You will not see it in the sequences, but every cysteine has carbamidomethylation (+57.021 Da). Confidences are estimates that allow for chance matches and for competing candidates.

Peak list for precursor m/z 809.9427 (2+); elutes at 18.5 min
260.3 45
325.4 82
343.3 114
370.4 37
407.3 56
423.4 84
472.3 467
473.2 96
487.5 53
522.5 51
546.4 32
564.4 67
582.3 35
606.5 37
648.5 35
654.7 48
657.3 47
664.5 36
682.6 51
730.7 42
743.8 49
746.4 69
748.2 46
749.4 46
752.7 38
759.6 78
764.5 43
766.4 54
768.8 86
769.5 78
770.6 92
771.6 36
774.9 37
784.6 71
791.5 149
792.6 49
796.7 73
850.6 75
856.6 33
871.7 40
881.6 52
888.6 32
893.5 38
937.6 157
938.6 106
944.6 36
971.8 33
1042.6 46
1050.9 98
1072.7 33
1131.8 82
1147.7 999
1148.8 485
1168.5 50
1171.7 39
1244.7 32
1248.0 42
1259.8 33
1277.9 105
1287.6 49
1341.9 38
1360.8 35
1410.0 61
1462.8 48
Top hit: ITQEPLSSFENIIK - 0.99
Chemical formula: C73H119N17O24; Calculated mass: 1617.8614 Da; Mass error: +5.8 ppm; Intensity explained: 55%; Backbone bonds with an ion: 7 of 13; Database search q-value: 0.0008; Residues the ladder does not order: I1-Q3, P5-L6, F9-E10, N11-I12, I13-K14
Fragment matches:
y10	1147.7
y10 isotope	1148.8
b4	472.3
y8	937.6
b3	343.3
y8 isotope	938.6
b4 isotope	473.2
b3-H2O	325.4
b7	769.5
y7	850.6
y6-NH3	746.4
y4	487.5
b6	682.6
y2	260.3
b12-H2O	1341.9
b6-H2O	664.5
b8	856.6
y11-NH3	1259.8

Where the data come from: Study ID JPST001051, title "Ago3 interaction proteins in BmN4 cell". Sample species: Bombyx mori. Conditions of this sample: strain: BmN4; material: cell lysate; extract: anti-Ago3 immunoprecipitate. Digestion enzyme: trypsin. Acquisition details: instrument LTQ Orbitrap Velos, fragmentation CID. The fragment scans are low resolution (about ±0.5 m/z).